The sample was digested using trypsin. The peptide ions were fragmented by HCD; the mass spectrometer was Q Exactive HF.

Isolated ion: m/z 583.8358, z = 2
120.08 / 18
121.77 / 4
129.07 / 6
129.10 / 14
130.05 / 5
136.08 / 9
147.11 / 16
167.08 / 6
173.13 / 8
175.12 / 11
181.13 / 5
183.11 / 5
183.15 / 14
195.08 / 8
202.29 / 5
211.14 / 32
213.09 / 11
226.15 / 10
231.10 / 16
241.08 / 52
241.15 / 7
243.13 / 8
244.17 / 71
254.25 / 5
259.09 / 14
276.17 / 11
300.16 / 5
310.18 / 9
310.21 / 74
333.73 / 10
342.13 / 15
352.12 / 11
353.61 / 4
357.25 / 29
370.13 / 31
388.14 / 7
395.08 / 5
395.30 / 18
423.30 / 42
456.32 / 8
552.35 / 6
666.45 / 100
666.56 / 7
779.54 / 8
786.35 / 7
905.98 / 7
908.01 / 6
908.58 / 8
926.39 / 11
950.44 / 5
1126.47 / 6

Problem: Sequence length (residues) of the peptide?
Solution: Its length is 10 residues.

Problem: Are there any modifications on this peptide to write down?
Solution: Negative.

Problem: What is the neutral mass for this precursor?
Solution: Computed: 1165.657 Da. Method: (m/z − 1.00728) × 2.

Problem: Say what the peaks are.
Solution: {"y1-18": 129.10, "y1": 147.11, "int. LP-28": 183.15, "int. LP": 211.14, "y2-18": 226.15, "a2": 231.10, "b2-18": 241.08, "int. EL": 243.13, "y2": 244.17, "b2": 259.09, "int. PLV": 310.21, "y6(2+)": 333.73, "y3": 357.25, "b3-18": 370.13, "b3": 388.14, "int. LPLV": 423.30, "y4": 456.32, "y6": 666.45, "y7": 779.54, "y8": 908.58}

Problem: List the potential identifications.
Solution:
#1 EEELPLVLPK	0.99

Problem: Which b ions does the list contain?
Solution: b2 and b3.

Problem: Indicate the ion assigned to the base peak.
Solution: Identity of m/z 666.45: y6 - the last 6 residues (PLVLPK), charge 1+.

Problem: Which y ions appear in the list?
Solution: y1, y2, y3, y4, y6, y7 and y8.

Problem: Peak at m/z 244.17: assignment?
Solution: Assignment for m/z 244.17: y2, i.e. the last 2 residues (PK), charge 1+.